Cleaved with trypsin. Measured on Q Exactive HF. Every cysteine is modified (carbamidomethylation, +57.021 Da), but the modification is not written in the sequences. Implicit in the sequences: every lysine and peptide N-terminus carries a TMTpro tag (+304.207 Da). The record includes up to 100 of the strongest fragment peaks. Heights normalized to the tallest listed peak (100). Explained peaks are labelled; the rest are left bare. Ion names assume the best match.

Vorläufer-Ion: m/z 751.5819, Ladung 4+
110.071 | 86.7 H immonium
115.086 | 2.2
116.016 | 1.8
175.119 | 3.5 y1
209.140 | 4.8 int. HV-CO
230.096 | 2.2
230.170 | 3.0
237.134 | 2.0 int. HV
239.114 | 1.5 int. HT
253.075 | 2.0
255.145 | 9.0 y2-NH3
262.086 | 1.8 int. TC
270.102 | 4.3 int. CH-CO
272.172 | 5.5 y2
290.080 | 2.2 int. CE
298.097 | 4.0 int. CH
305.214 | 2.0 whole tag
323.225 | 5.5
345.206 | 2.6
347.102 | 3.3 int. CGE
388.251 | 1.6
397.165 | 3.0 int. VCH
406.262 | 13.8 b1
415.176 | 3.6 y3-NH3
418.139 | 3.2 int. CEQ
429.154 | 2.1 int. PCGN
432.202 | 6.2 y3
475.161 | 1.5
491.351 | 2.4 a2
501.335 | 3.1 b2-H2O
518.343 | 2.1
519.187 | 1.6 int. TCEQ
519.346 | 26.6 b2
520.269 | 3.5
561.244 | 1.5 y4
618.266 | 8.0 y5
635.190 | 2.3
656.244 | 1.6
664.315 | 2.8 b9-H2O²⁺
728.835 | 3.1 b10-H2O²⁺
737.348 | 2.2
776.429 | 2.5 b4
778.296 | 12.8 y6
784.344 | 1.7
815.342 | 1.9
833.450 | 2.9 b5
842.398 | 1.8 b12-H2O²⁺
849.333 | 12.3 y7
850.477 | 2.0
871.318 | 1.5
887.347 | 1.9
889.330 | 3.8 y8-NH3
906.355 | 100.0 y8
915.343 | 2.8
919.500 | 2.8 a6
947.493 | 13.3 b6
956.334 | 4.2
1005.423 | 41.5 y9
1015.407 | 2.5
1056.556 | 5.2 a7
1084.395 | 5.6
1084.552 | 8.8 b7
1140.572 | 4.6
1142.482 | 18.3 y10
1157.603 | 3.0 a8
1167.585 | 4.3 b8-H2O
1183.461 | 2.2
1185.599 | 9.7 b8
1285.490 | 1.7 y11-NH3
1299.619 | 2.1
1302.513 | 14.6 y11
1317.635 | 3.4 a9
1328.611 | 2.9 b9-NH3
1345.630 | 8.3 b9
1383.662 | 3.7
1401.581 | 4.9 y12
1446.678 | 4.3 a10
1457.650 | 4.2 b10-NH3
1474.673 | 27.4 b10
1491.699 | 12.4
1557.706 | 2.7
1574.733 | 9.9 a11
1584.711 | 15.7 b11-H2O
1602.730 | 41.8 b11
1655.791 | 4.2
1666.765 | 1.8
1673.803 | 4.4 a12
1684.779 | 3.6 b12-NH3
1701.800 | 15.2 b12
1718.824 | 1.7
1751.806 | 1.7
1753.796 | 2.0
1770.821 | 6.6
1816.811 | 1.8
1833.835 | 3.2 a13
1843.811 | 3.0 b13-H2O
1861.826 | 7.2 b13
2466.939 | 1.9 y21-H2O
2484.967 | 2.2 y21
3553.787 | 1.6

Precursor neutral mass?
The expression (m/z − 1.00728) × 4 evaluates to 3002.298 Da.

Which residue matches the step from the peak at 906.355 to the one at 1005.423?
Here the gap is 99.068, a match for valine (V) with its residue mass of 99.068.

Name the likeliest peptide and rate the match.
{"TLPCGNHTCEQVCHVGACGECPR": "99%"}